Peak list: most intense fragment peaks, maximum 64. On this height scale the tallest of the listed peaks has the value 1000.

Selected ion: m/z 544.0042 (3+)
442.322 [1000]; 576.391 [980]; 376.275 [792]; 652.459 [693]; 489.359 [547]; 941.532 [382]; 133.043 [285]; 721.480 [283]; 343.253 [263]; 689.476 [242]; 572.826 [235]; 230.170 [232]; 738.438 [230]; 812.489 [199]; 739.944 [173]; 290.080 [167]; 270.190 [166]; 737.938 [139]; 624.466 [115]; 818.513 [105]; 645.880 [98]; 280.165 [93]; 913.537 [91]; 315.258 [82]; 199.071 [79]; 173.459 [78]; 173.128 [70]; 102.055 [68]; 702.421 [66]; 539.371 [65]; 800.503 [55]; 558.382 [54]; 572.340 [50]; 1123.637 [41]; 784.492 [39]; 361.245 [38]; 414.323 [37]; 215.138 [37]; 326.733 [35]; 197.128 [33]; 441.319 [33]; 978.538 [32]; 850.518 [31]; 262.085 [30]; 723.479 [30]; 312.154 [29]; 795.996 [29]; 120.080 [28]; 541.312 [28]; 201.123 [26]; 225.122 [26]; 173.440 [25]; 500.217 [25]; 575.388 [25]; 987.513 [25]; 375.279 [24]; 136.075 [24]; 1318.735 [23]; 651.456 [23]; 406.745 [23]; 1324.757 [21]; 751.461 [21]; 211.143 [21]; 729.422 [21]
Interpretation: (tmt)-IVPLC(cam)ELSIK(tmt) (prob. 0.99)
Mods: a TMT 6/10/11-plex tag on the N-terminus, carbamidomethylation on C5 and a TMT 6/10/11-plex tag on K10 | Formula: C69[13C]8H134N14[15N]2O19S | Precursor error: -2.0 ppm | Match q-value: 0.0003 | Measured neutral mass: 1628.991 Da
Explained peaks: imm. E 102.06 | imm. C(cam) 133.04 | LS-CO internal 173.13 | VP internal 197.13 | LS internal 201.12 | PL internal 211.14 | tag ion 230.17 | C(cam)E-CO internal 262.09 | C(cam)E internal 290.08 | a1 315.26 | b1 343.25 | y1 376.28 | a2 414.32 | b2 442.32 | y2 489.36 | PLC(cam)E internal 500.22 | b3 539.37 | y3-H2O 558.38 | y3 576.39 | a4 624.47 | b4 652.46 | y4 689.48 | a5 784.49 | y5-H2O 800.50 | b5 812.49 | y5 818.51 | a6 913.54 | b6 941.53 | b8-H2O 1123.64

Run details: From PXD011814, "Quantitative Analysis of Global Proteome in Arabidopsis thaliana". Derived from Arabidopsis thaliana. The sample: material: seedling. Protease: trypsin. The measurements used Q Exactive as the mass spectrometer and HCD for fragmentation.